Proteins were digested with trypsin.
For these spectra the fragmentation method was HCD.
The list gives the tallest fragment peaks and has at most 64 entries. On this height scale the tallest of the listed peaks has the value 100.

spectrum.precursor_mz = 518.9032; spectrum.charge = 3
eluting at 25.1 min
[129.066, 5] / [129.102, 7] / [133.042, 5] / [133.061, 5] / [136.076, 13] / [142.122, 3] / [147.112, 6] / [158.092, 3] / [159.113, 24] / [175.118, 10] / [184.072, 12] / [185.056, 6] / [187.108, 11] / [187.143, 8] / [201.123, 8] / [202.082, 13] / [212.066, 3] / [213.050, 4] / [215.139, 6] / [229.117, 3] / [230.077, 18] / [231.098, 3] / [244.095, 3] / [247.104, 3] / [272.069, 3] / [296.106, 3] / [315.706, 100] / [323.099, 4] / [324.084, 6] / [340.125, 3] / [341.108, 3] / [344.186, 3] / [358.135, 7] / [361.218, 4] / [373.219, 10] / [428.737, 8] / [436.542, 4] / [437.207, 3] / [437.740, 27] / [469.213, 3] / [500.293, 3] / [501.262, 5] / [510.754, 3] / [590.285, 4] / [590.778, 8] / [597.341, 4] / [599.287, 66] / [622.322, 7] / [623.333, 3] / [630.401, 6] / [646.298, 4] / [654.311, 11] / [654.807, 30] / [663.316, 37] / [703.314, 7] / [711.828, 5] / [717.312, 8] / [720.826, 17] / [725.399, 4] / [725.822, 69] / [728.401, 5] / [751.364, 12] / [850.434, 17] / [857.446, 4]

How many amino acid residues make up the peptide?
12 residues long.

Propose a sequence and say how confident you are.
NDQC(cam)YEDIRVSR (almost certain, 99%)

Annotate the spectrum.
| m/z | ion |
|---|---|
| 133.04 | Imm-C(cam) |
| 136.08 | Imm-Y |
| 158.09 | y1-NH3 |
| 159.11 | internal VS-CO |
| 175.12 | y1 |
| 187.11 | internal VS |
| 201.12 | internal DI-CO |
| 202.08 | a2 |
| 212.07 | b2-H2O |
| 213.05 | b2-NH3 |
| 229.12 | internal DI |
| 230.08 | b2 |
| 315.71 | y5++ |
| 340.13 | b3-H2O |
| 341.11 | b3-NH3 |
| 358.14 | b3 |
| 361.22 | y3 |
| 373.22 | y6++ |
| 428.74 | y7-H2O++ |
| 437.74 | y7++ |
| 500.29 | y4-NH3 |
| 510.75 | y8-NH3++ |
| 590.29 | y9-H2O++ |
| 590.78 | y9-NH3++ |
| 599.29 | y9++ |
| 630.40 | y5 |
| 654.31 | y10-H2O++ |
| 654.81 | y10-NH3++ |
| 663.32 | y10++ |
| 711.83 | y11-H2O++ |
| 720.83 | y11++ |
| 728.40 | y6-NH3 |
| 857.45 | y7-NH3 |